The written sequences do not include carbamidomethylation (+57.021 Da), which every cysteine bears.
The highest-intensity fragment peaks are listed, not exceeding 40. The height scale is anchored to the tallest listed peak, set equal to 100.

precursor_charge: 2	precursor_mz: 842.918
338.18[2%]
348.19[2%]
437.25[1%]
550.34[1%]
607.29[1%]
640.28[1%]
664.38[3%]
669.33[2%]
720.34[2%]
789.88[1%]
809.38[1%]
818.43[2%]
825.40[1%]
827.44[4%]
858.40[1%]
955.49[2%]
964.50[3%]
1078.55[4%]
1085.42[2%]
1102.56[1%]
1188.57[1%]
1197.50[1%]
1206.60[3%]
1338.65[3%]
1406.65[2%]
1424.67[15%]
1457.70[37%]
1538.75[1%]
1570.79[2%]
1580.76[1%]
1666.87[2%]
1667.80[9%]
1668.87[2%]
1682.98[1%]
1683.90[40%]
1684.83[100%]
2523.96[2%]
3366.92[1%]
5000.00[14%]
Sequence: FISMQNHYNLVYR
ID confidence: 99%
Elemental formula: C77H113N21O20S | Matched intensity: 52% | Backbone bonds with an ion: 10 of 12
Assigned peaks: 338.18 is y2; 348.19 is b3; 437.25 is y3; 550.34 is y4; 607.29 is b5; 664.38 is y5; 669.33 is y10++; 827.44 is y6; 858.40 is b7; 964.50 is y7; 1078.55 is y8; 1206.60 is y9; 1406.65 is y11-H2O; 1424.67 is y11; 1684.83 is p

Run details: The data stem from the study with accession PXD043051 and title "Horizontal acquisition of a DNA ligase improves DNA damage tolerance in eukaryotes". The biological material was derived from Adineta vaga. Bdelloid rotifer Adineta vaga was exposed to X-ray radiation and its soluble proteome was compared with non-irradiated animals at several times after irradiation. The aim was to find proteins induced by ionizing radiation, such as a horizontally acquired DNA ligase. Sample details: material: whole animal soluble protein extract. Protease used: trypsin. Instrument = timsTOF Pro.